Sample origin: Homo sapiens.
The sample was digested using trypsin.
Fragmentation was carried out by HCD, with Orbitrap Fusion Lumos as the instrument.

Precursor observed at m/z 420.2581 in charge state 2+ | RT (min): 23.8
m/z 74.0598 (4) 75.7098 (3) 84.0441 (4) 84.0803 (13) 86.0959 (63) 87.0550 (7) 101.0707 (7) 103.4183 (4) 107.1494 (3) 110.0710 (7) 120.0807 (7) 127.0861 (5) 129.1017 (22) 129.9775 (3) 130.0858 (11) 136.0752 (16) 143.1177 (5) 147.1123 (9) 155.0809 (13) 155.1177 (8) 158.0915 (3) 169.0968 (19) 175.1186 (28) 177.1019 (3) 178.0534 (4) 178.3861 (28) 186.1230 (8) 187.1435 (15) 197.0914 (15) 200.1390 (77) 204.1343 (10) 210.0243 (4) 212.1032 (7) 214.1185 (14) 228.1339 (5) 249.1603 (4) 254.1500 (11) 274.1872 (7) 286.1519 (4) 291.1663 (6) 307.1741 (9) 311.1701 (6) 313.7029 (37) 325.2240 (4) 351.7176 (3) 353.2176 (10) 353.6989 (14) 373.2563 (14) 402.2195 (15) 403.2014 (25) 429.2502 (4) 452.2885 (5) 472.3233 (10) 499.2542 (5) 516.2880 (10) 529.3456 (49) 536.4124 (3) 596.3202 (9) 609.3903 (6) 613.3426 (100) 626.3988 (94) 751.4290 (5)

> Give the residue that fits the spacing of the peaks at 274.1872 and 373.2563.
The gap equals 99.0691 and corresponds to valine (V), which has a residue mass of 99.0684.

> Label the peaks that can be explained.
626.3988 [y6], 529.3456 [y5], 313.7029 [y6 2+], 175.1186 [y1], 197.0914 [b2-NH3], 214.1185 [b2], 373.2563 [y3], 254.1500 [int(PGV)], 472.3233 [y4], 353.2176 [int(PGVV)], 186.1230 [a2], 274.1872 [y2], 87.0550 [imm N], 311.1701 [b3], 452.2885 [int(PGVVV)], 158.0915 [y1-NH3]

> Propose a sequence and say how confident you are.
1. VNPGVVVR - confident

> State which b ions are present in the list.
b2 and b3.

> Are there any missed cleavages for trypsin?
Missed sites: 0.

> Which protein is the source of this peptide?
Bactericidal permeability-increasing protein (BPI, P17213), residues 32 to 39.